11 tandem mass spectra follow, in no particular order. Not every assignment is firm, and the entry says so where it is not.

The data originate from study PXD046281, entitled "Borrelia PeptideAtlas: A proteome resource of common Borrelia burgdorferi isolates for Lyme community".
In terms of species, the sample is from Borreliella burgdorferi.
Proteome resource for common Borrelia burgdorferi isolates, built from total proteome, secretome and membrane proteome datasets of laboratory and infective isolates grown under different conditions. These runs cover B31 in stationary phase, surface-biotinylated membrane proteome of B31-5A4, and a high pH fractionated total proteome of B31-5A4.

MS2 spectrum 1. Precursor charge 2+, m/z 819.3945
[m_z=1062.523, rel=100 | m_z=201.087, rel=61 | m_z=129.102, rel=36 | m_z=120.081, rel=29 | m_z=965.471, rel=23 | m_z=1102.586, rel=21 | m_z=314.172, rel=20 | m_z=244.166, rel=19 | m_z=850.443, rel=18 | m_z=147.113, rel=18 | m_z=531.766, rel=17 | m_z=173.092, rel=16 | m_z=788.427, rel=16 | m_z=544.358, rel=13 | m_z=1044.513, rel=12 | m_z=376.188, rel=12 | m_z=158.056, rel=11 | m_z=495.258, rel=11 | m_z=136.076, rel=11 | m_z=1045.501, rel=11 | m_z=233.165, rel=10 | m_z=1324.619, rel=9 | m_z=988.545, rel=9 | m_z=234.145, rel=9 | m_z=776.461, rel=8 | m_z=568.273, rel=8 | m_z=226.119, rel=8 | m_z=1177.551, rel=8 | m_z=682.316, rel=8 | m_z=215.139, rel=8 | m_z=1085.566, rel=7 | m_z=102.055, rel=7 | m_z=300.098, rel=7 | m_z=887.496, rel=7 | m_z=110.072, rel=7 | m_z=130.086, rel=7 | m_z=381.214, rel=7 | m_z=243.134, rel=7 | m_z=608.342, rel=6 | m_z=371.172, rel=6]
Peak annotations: y10 1062.523, b2 201.087, y1-H2O 129.102, F immonium 120.081, y9 965.471, b3 314.172, y8 850.443, y1 147.113, y10²⁺ 531.766, a2 173.092, y10-H2O 1044.513, internal-IFD 376.188, y4 495.258, y10-NH3 1045.501, y12 1324.619, y2 234.145, internal-PN(+0.98)GNAL 568.273, y11 1177.551, internal-EI-CO 215.139, E immonium 102.055, y1-NH3 130.086, y3 381.214, internal-EI 243.134, y5 608.342
Ranking:
- AEIFDPN(+0.98)GNALNFSK, probability 98%
Monoisotopic mass: 1636.7733 Da; Backbone bonds with an ion: 11 of 14; Precursor neutral mass: 1636.774 Da; Order taken from the database: A1-E2, G8-A10

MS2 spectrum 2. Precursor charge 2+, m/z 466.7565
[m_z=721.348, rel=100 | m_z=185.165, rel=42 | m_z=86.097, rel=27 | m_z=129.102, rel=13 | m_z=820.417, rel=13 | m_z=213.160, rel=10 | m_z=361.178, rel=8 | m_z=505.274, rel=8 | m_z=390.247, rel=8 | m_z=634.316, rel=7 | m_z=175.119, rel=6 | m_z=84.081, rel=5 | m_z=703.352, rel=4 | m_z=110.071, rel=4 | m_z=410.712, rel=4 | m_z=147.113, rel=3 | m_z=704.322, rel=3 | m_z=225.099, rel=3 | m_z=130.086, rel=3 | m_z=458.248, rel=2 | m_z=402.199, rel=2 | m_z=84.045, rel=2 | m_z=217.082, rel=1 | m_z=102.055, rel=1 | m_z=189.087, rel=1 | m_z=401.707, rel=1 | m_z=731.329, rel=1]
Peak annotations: nothing assigned
Ranking: no reliable match
Precursor neutral mass: 931.498 Da

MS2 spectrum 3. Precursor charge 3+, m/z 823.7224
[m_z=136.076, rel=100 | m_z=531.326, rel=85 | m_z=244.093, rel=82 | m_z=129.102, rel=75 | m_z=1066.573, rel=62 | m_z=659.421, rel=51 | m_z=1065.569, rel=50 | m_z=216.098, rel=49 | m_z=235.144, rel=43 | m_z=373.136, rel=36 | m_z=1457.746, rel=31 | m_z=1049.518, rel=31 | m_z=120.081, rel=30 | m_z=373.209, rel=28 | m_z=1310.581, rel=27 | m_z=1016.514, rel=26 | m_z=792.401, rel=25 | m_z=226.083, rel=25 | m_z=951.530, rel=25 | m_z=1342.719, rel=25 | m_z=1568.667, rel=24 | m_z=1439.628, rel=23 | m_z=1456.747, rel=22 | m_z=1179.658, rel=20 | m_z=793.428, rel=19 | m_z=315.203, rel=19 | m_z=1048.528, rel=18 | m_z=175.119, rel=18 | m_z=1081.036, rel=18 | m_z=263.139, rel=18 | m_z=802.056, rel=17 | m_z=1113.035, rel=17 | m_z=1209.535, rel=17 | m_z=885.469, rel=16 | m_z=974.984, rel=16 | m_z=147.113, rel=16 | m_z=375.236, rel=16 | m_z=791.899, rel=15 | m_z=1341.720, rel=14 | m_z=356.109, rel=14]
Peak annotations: nothing assigned
Ranking: unidentified
Precursor neutral mass: 2468.145 Da

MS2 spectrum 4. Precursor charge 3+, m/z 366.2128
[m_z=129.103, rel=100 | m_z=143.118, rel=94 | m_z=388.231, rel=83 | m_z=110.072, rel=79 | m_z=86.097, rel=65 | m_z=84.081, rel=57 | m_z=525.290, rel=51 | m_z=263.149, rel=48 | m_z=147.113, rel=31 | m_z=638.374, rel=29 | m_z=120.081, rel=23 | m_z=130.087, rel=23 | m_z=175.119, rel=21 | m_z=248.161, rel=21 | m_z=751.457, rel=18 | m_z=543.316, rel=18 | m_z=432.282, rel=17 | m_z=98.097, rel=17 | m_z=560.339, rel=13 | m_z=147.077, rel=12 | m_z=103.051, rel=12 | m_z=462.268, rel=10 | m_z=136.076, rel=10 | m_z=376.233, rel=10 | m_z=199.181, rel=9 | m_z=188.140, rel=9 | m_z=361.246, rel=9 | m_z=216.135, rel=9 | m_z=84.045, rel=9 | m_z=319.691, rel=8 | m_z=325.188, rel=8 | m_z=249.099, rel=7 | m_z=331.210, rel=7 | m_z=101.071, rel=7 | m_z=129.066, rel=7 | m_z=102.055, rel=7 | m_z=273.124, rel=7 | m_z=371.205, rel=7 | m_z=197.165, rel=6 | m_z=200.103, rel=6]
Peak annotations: y4 388.231, H immonium 110.072, L/I immonium 86.097, K-NH3 immonium 84.081, y5 525.290, y5²⁺ 263.149, y6 638.374, y1 175.119, y7 751.457, y7²⁺ 376.233, internal-SK-CO 188.140, internal-SK 216.135, y6²⁺ 319.691, y3 331.210, a1 102.055, y4-NH3 371.205
Ranking:
- (+42.01)-SSKLIHGGVR with an M+1 precursor, probability 90%
Monoisotopic mass: 1094.6196 Da; Backbone bonds with an ion: 6 of 9; Precursor neutral mass: 1095.617 Da (M+1 peak); Order taken from the database: S1-K3, G8-V9

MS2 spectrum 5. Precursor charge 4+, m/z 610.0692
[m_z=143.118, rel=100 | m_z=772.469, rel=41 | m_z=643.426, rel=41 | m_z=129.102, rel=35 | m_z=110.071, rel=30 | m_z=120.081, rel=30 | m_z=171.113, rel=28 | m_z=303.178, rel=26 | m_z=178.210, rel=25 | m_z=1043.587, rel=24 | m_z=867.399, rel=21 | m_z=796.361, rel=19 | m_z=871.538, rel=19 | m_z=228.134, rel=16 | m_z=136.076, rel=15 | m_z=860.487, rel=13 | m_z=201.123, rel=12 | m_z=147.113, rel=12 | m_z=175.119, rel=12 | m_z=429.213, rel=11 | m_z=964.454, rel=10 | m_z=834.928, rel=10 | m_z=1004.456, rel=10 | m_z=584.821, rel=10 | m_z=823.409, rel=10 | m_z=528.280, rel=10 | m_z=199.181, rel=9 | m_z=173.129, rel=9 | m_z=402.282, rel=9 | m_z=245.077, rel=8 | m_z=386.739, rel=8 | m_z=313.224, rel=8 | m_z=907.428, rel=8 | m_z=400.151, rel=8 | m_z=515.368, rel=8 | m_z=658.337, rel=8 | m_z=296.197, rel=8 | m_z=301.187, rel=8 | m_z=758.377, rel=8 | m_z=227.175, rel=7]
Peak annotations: nothing assigned
Ranking: unidentified
Precursor neutral mass: 2436.248 Da

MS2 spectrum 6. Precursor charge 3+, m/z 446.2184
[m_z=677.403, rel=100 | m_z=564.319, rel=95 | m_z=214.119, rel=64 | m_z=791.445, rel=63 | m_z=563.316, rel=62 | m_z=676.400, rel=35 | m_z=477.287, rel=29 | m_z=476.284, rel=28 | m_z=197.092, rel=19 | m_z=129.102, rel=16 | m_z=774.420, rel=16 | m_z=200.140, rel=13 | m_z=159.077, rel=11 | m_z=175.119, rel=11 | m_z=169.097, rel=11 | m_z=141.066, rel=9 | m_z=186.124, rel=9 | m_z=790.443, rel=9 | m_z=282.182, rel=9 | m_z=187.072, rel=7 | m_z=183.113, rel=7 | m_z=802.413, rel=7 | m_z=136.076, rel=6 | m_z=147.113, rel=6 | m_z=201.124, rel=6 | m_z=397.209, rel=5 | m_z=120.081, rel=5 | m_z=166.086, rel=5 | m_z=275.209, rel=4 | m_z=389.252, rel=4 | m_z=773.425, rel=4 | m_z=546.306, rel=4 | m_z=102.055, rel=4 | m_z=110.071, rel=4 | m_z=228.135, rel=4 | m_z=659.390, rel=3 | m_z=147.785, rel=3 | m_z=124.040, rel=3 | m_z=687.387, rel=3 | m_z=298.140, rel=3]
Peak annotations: nothing assigned
Ranking: unassigned
Precursor neutral mass: 1335.633 Da

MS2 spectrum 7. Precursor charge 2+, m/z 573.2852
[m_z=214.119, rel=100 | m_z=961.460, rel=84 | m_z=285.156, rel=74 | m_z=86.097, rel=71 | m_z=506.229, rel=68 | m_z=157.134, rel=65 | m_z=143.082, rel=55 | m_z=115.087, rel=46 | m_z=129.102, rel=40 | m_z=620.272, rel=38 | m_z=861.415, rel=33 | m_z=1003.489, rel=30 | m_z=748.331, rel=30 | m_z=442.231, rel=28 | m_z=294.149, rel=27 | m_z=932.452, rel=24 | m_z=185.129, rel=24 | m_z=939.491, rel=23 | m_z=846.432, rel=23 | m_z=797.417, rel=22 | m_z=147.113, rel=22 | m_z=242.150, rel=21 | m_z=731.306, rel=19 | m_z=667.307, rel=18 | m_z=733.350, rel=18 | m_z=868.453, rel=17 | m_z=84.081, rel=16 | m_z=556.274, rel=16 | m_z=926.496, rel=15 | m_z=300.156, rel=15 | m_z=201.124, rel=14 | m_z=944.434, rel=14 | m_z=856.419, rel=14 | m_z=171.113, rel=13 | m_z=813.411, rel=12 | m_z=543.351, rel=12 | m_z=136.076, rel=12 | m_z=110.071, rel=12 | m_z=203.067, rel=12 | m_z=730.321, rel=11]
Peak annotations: L/I immonium 86.097, y4 506.229, y1-H2O 129.102, y5 620.272, y7 861.415, y9 1003.489, y6 748.331, y4-CH4SO 442.231, y2 294.149, y8 932.452, a2 185.129, y9-CH4SO 939.491, y7-CH4SO 797.417, y1 147.113, y6-NH3 731.306, y8-CH4SO 868.453, K-NH3 immonium 84.081, y5-CH4SO 556.274, y6-H2O 730.321
Ranking:
- (+42.01)-VAALQNPDM(+15.99)K with an M+1 precursor, probability 90%
Monoisotopic mass: 1143.5594 Da; Backbone bonds with an ion: 8 of 9; Precursor neutral mass: 1144.556 Da (M+1 peak); Order taken from the database: P7-D8

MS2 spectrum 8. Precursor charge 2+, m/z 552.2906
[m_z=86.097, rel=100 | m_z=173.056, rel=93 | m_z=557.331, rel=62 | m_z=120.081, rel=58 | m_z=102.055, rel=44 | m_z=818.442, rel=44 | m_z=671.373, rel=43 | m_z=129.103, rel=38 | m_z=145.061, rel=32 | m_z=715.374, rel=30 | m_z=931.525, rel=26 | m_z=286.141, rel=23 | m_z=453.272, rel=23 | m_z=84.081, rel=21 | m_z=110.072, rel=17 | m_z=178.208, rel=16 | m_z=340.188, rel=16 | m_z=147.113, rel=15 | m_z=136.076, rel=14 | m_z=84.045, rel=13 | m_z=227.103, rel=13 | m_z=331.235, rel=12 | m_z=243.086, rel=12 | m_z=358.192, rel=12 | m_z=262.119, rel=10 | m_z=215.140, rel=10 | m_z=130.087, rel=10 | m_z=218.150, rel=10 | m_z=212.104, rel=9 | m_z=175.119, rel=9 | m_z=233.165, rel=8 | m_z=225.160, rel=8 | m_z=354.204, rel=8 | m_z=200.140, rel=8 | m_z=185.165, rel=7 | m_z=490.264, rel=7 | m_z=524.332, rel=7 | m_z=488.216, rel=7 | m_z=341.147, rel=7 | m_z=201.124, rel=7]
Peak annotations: L/I immonium 86.097, y5 557.331, F immonium 120.081, E immonium 102.055, y7 818.442, y6 671.373, y1-H2O 129.103, y8 931.525, K-NH3 immonium 84.081, internal-PEI 340.188, y1 147.113, E-H2O immonium 84.045, internal-PE 227.103, y3 331.235, internal-FN 262.119, y1-NH3 130.087, y2 218.150, internal-NP 212.104, y2-H2O 200.140, internal-FNPE 488.216, internal-NPE 341.147, y2-NH3 201.124
Ranking:
- (+42.01)-ELFNPEIAK with an M+1 precursor, probability 90%
Monoisotopic mass: 1101.5706 Da; Backbone bonds with an ion: 7 of 8; Precursor neutral mass: 1102.567 Da (M+1 peak); Order taken from the database: P5-E6

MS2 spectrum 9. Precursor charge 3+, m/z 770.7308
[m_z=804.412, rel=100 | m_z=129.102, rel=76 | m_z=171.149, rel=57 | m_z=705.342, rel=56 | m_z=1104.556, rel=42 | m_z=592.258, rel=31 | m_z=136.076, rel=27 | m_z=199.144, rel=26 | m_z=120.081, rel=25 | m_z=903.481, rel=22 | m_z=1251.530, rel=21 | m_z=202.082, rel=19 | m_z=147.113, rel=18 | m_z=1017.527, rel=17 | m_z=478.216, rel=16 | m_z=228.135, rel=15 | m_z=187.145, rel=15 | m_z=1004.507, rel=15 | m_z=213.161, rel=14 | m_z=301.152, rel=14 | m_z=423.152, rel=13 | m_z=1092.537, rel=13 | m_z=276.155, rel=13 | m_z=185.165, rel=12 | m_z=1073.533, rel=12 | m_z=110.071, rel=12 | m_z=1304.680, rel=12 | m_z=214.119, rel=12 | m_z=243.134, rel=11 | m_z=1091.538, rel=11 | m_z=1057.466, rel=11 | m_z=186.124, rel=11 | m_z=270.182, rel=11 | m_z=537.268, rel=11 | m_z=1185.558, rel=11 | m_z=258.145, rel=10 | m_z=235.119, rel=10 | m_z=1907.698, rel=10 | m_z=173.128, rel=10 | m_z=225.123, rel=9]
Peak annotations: nothing assigned
Ranking: no confident match
Precursor neutral mass: 2309.171 Da

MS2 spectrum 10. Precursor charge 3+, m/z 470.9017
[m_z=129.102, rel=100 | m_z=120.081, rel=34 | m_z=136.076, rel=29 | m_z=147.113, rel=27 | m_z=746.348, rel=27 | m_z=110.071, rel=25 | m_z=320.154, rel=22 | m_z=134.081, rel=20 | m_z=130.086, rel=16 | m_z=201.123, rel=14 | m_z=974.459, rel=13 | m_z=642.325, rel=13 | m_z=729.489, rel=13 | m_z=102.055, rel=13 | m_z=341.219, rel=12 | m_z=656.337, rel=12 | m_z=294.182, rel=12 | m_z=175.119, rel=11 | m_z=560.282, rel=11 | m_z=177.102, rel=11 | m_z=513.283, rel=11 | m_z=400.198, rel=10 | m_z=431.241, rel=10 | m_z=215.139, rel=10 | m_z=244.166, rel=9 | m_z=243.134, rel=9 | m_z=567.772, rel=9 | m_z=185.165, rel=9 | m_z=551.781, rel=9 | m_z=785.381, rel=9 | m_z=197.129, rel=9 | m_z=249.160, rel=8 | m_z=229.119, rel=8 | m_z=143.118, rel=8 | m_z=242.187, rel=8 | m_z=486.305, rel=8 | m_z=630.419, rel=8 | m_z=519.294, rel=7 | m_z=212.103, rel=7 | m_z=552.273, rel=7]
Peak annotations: nothing assigned
Ranking: no confident match
Precursor neutral mass: 1409.683 Da

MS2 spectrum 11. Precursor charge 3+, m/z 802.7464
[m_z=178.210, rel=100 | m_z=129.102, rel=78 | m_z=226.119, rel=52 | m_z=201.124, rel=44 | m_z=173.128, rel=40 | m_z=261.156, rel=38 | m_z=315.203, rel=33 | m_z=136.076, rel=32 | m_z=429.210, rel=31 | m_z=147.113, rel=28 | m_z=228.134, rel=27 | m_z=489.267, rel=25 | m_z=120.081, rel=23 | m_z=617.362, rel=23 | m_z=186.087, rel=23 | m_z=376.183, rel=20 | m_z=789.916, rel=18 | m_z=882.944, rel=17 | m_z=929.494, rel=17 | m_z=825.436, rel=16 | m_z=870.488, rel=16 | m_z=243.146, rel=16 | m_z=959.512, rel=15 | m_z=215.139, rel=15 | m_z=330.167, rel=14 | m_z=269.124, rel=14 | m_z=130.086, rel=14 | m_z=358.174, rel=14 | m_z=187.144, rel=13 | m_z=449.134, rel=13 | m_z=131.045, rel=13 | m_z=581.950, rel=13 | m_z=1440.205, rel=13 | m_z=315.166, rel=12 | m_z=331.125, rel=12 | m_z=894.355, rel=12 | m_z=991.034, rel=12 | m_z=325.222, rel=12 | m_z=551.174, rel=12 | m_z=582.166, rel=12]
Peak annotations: nothing assigned
Ranking: unassigned
Precursor neutral mass: 2405.217 Da